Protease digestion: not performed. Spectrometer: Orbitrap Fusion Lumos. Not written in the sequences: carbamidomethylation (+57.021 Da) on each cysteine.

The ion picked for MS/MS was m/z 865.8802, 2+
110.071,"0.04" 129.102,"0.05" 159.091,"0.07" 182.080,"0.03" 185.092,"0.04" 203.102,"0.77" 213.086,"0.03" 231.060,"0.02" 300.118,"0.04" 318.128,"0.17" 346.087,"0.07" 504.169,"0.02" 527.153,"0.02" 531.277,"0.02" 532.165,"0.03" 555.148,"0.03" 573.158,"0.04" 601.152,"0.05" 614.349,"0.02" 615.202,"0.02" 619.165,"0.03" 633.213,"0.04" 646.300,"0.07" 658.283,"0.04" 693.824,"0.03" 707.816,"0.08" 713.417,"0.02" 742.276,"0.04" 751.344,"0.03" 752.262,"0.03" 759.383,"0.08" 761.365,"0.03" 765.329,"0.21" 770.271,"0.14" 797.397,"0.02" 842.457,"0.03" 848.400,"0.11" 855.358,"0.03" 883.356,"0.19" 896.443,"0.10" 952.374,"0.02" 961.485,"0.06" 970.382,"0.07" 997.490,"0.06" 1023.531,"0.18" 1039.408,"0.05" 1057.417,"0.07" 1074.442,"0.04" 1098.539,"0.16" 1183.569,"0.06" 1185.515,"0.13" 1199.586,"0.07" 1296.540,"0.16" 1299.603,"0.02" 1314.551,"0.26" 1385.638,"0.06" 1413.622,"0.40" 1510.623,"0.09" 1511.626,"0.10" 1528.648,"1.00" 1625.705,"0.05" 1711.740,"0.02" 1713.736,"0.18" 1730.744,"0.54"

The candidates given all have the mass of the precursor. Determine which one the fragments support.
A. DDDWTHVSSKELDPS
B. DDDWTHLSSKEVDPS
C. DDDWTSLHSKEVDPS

Answer: B
Series b and y, matched ions: 13 for A, 20 for B and 16 for C.

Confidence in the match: 99%
Labelled peaks: 110.07 [H immonium], 159.09 [W immonium], 185.09 [y2-H2O], 203.10 [y2], 213.09 [internal DP], 231.06 [b2], 300.12 [y3-H2O], 318.13 [y3], 346.09 [b3], 504.17 [a4], 532.17 [b4], 615.20 [b5-H2O], 633.21 [b5], 742.28 [a6], 752.26 [b6-H2O], 761.37 [y7], 770.27 [b6], 848.40 [y8], 855.36 [a7], 883.36 [b7], 952.37 [b8-H2O], 961.49 [y9], 970.38 [b8], 1039.41 [b9-H2O], 1057.42 [b9], 1098.54 [y10], 1185.52 [b10], 1199.59 [y11], 1296.54 [b11-H2O], 1314.55 [b11], 1413.62 [b12], 1511.63 [b13-NH3], 1528.65 [b13], 1625.71 [b14], 1730.74 [precursor]